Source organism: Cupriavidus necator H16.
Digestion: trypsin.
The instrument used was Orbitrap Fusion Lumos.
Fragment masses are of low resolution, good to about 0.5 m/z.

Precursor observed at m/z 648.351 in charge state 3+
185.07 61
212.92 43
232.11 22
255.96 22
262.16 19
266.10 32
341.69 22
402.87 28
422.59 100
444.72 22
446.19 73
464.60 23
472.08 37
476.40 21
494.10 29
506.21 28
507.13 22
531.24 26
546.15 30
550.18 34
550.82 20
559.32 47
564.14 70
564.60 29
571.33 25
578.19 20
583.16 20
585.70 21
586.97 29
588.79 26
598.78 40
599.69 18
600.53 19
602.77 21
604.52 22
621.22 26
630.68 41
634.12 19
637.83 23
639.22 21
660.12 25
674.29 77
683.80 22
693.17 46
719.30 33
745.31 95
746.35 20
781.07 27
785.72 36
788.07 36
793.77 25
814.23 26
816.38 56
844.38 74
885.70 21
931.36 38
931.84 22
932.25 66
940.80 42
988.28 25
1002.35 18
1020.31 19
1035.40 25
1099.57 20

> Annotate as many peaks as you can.
y2 +SR at 262.16 | y4 +AL at 446.19 | y5 +L at 559.32 | y6 +D at 674.29 | y7 +A at 745.31 | y8 +A at 816.38 | y9 +D at 931.36 | y10 +A at 1002.35 | y11 +P at 1099.57 | y11^2+ at 550.18 | y14^2+ +KPL at 719.30 | y15^2+ +H at 788.07 | b3^2+ +(-17.03)-QKE at 185.07 | b4 +H at 506.21 | b5 +K at 634.12 | b7 +PL at 844.38 | b7^2+ at 422.59 | b10^2+ +PAD at 564.14 | b13^2+ +AAD at 693.17 | b13-18^2+ at 683.80 | y7 isotope at 746.35

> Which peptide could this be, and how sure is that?
- (-17.03)-QKEHKPLPADAADLALSR: high

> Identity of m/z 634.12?
m/z 634.12 is labelled b5, which refers to the first 5 residues (QKEHK), charge 1+.

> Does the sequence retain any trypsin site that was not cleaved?
The missed-cleavage count is 1, with no cut after K2.

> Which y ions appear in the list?
y2, y4, y5, y6, y7, y8, y9, y10, y11, y14 and y15.

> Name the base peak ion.
Peak at m/z 422.59, assigned b7^2+: the first 7 residues (QKEHKPL), charge 2+.